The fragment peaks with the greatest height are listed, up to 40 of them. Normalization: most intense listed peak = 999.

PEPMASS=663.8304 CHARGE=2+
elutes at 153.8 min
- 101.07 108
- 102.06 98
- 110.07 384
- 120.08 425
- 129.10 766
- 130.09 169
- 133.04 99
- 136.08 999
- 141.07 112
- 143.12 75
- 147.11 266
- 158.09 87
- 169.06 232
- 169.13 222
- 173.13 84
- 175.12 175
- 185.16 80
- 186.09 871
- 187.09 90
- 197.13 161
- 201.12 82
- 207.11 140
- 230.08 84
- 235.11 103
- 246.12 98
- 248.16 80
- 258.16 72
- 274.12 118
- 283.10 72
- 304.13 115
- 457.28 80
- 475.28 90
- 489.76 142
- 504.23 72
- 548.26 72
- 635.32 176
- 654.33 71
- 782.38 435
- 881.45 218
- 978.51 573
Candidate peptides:
* ANYPVFC(cam)VQTK (very strong, 99%)
Modified residues: carbamidomethylation on C7
Monoisotopic mass: 1325.6438 Da
Error: +1.8 ppm
From protein: Beta-defensin 126 (DEFB126, Q9BYW3)
Position in protein: 66-76
Measured neutral mass: 1325.646 Da
Residues the ladder does not order: A1-N2, V8-Q9
Fragment annotation: {"y1": 147.11, "y2": 248.16, "y4": 475.28, "y5": 635.32, "y6": 782.38, "y7": 881.45, "y8": 978.51, "y8++": 489.76, "b2": 186.09, "y1-H2O": 129.10, "y1-NH3": 130.09, "y4-H2O": 457.28, "b2-NH3": 169.06, "a2": 158.09, "internal PV-CO": 169.13, "internal PV": 197.13, "internal PVFC(cam)": 504.23, "imm Q": 101.07, "imm F": 120.08, "imm C(cam)": 133.04, "imm Y": 136.08, "b2 isotope": 187.09}

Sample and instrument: This sample is of Homo sapiens origin. Protease for the digest: trypsin. Precursors were fragmented using HCD.